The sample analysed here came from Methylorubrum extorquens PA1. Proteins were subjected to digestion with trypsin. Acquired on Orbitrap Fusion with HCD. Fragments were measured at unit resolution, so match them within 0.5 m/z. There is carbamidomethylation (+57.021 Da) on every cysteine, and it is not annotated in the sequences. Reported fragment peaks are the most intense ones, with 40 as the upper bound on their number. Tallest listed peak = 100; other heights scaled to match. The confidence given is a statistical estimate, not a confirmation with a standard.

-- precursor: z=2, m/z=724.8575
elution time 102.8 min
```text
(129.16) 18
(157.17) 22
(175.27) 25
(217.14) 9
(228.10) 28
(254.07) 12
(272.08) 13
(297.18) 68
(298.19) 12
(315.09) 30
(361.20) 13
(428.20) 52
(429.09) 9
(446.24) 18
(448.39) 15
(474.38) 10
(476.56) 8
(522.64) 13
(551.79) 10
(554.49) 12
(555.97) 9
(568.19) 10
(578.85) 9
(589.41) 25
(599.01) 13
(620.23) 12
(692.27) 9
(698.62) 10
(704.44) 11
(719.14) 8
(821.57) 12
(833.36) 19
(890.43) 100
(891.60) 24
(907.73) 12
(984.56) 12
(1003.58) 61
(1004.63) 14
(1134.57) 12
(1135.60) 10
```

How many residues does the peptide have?
A total of 13 residues.

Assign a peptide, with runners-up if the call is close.
(carb)-LASMLGEDDLSVR (confidence 90%)

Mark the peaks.
129.16 = a_1, 157.17 = b_1 or y_1-H2O, 175.27 = y_1, 228.10 = b_2, 297.18 = b_3-H2O, 315.09 = b_3, 361.20 = y_3, 428.20 = b_4-H2O, 429.09 = b_4-H2O 13C, 446.24 = b_4, 474.38 = y_4, 589.41 = y_5, 704.44 = y_6, 833.36 = y_7, 890.43 = y_8, 891.60 = y_8 13C, 1003.58 = y_9, 1004.63 = y_9 13C, 1134.57 = y_10, 1135.60 = y_10 13C

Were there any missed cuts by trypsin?
Missed cleavages: none.

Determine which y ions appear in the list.
y1, y3, y4, y5, y6, y7, y8, y9 and y10.

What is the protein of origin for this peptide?
Amylo-alpha-1,6-glucosidase (KEC54_09320, A0AAX3WLM8), residues 527 to 539 (not unique: other genes encoding it, 2).

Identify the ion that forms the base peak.
The ion at m/z 890.43 is y_8, corresponding to the last 8 residues (GEDDLSVR), charge 1+.